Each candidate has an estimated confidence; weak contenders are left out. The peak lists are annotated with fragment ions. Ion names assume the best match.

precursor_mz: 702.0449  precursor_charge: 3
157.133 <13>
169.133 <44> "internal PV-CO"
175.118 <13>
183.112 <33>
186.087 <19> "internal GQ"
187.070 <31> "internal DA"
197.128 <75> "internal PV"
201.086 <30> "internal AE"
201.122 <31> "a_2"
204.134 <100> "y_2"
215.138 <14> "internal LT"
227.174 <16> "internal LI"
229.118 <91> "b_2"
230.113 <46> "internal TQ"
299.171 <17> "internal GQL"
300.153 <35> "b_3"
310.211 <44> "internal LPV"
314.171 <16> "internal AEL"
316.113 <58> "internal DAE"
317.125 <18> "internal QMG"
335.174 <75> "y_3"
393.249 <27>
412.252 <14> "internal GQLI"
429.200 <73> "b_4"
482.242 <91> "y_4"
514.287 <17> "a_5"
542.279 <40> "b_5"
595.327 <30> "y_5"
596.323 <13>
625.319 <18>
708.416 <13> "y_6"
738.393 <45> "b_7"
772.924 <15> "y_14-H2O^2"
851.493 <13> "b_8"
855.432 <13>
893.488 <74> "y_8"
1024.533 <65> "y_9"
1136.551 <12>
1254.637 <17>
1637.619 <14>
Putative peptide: LDAELPVLTQMGQLIFMGK - very strong
Modifications: none
Calculated monoisotopic mass: 2103.1108 Da
Precursor mass error: +1.0 ppm
Explained intensity: 88%
Cleavages seen: 13 of 18
Protein match: Oxidoreductase, zinc-binding dehydrogenase family (SPO1852, Q5LSB6)
Taxon: Ruegeria pomeroyi

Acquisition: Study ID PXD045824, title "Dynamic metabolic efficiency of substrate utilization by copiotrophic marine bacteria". Species listed for the study: Alteromonas macleodii and Ruegeria pomeroyi DSS-3. The sample: strain: DSS-3; material: cells; medium: acetate. Cleavage enzyme: trypsin. Spectra from Orbitrap Fusion.